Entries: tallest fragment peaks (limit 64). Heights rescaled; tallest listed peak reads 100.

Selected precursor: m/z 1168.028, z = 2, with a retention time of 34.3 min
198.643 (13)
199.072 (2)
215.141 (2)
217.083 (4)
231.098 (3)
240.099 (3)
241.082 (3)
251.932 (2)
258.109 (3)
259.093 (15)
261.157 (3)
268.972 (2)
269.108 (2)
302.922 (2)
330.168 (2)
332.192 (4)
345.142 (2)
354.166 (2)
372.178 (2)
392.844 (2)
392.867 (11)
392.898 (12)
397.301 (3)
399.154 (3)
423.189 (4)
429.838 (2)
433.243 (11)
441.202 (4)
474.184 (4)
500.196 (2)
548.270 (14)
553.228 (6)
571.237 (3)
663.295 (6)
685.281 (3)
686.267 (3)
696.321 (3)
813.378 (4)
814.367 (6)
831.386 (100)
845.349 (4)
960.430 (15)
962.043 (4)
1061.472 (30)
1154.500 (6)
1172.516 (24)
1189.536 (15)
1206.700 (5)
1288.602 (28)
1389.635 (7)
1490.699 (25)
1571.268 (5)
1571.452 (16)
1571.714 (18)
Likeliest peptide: EEISEQETTVQTEPADDTANK - confident, 99%
PTMs: none
Formula: C94H151N25O44
Calculated monoisotopic mass: 2334.0347 Da
Backbone bonds with an ion: 13 of 20
Precursor neutral mass: 2334.041 Da
Labelled peaks: internal-SE-H2O (199.072); internal-SE (217.083); a2 (231.098); internal-EQ-H2O (240.099); b2-H2O (241.082); internal-EQ (258.109); b2 (259.093); y2 (261.157); internal-EIS (330.168); y3 (332.192); internal-SEQ (345.142); b3-H2O (354.166); b3 (372.178); internal-PADD (399.154); y4 (433.243); b4-H2O (441.202); internal-SEQE (474.184); internal-PADDT (500.196); y5 (548.270); internal-PADDTA (571.237); y6 (663.295); y8-H2O (813.378); y8-NH3 (814.367); y8 (831.386); b7 (845.349); y9 (960.430); y10 (1061.472); y11-NH3 (1172.516); y11 (1189.536); y12 (1288.602); y14 (1490.699)

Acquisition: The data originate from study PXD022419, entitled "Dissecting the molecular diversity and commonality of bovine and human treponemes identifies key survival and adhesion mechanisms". Cleavage enzyme: trypsin. Acquired on Q Exactive.